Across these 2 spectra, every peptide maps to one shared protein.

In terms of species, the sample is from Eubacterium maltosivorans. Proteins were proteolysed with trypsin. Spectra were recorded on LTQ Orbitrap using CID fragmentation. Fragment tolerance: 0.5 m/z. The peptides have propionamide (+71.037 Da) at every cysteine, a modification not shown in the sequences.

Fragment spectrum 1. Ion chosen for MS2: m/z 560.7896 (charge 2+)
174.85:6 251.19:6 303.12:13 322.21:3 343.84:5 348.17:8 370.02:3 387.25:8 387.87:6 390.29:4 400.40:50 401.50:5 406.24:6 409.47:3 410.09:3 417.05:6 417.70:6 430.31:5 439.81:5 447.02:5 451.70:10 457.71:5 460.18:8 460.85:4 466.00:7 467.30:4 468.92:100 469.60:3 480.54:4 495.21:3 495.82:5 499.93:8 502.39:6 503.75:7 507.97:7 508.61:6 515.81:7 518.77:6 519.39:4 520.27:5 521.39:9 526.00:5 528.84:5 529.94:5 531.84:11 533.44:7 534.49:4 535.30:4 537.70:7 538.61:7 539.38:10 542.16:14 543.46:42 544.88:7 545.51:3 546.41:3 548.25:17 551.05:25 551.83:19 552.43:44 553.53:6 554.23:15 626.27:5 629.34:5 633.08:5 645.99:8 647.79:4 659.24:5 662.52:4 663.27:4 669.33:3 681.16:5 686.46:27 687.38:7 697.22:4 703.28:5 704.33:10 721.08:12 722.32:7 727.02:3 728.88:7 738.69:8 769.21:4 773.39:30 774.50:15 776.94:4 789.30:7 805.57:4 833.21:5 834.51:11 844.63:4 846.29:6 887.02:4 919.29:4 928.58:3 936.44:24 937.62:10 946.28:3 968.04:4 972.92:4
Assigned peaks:
mz,ion
303.12,y2 +KR
400.40,y3 +P
629.34,y5 +ND
686.46,y6 +G
773.39,y7 +S
387.25,y7^2
936.44,y8 +Y
468.92,y8^2
348.17,b3 +ALY
721.08,b7
703.28,b7-H2O
704.33,b7-NH3
401.50,y3 isotope
687.38,y6 isotope
774.50,y7 isotope
937.62,y8 isotope
Matches:
- ALYSGNDPKR | 99%

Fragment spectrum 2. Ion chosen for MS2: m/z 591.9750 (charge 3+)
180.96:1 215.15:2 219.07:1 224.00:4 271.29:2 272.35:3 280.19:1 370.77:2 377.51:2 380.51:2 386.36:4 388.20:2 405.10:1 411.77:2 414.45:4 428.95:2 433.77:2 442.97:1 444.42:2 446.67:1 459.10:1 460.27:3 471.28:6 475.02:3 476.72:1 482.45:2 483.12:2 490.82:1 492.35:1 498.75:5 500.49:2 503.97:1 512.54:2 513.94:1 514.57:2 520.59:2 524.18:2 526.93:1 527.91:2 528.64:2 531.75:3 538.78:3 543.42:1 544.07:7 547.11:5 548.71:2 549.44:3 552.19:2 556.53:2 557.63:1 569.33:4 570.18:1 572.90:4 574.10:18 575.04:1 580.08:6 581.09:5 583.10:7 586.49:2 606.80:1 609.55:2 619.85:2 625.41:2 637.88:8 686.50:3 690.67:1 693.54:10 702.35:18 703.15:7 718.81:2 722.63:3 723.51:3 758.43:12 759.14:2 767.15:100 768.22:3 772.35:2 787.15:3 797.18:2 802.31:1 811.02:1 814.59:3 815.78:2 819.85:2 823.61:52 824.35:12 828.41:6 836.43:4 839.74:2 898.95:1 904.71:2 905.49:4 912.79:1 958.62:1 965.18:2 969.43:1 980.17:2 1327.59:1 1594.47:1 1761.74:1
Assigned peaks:
mz,ion
386.36,y4
428.95,y8^2
544.07,y10^2 +ET
637.88,y12^2 +ST
702.35,y13^2 +E
767.15,y14^2 +E
823.61,y15^2 +I
549.44,y15^3
693.54,y13-H2O^2
814.59,y15-H2O^2
569.33,b5-H2O
570.18,b5-H2O isotope
Matches:
- KIEESTETLNSRGPGR | 99%

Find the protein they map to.
3-oxoacyl-[acyl-carrier-protein] synthase 2 (fabF, A0A4P9C408).

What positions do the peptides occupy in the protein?
KIEESTETLNSRGPGR (112-127), ALYSGNDPKR (206-215).

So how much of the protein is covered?
The peptides cover 26 of the 411 residues, i.e. 6%.